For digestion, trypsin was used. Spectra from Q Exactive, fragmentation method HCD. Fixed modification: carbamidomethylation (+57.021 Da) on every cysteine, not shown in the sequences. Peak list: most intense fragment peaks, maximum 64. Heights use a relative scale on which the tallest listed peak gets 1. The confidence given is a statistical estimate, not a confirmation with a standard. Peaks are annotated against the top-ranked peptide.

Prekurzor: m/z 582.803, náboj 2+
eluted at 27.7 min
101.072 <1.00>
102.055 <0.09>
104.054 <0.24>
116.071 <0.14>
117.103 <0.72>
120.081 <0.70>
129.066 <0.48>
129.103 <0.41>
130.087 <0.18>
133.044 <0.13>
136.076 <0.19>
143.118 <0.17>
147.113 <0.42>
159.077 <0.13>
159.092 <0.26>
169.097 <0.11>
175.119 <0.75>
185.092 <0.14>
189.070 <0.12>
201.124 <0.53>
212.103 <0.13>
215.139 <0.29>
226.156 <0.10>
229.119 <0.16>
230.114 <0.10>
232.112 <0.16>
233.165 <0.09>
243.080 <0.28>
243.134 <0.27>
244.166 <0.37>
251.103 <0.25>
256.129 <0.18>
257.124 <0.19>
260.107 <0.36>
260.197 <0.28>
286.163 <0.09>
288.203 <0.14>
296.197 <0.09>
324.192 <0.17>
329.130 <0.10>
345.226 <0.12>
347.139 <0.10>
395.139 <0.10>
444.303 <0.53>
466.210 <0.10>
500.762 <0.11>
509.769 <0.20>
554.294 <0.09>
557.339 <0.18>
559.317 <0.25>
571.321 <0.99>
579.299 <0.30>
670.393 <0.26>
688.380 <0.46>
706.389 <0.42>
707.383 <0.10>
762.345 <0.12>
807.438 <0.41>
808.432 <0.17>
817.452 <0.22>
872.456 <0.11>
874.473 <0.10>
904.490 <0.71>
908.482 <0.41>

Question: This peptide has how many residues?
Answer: Its length is 11 residues.

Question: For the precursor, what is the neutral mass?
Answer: First m/z − 1.00728, then × 2: 1163.591 Da.

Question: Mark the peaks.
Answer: 101.072 = a2; 120.081 = imm F; 129.066 = b2; 175.119 = y1; 257.124 = b3; 288.203 = y2; 509.769 = y9-H2O²⁺; 554.294 = y10²⁺; 559.317 = y5; 688.380 = y6-H2O; 706.389 = y6; 807.438 = y7; 908.482 = y8

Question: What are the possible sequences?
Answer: GAQTTFDGVLR
Chance of being right: 0.99
Probable co-eluting peptide: VCSFVPEAVR (2+), giving 260.107 = b2; 345.226 = y3; 347.139 = b3; 571.321 = y5; 670.393 = y6; 817.452 = y7; 904.490 = y8